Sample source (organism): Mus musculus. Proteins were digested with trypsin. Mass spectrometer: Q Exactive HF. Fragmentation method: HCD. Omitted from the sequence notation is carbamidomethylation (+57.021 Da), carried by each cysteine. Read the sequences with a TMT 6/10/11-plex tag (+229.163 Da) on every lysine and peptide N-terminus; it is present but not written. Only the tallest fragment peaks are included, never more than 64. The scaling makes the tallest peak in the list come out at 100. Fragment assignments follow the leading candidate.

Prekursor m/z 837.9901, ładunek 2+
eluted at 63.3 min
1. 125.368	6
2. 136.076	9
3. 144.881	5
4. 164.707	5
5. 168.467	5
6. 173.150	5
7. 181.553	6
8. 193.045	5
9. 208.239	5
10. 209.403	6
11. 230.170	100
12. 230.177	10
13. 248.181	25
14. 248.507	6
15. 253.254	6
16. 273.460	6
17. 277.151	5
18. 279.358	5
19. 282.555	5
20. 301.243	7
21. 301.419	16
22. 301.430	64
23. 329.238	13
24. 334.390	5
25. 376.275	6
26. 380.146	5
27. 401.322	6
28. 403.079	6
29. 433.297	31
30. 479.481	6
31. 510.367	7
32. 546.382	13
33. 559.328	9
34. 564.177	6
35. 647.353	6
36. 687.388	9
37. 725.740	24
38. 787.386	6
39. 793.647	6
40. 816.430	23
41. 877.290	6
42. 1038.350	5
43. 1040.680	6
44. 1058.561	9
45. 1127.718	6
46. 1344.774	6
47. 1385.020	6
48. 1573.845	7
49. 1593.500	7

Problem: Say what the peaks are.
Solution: y1 = 376.275, y2 = 433.297, y3 = 546.382, b1 = 329.238, b3 = 559.328, b4 = 687.388, b5 = 816.430, b7 = 1058.561, a1 = 301.243, whole tag = 230.170

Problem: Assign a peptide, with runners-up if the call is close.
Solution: VTEQEIEAIGK, confident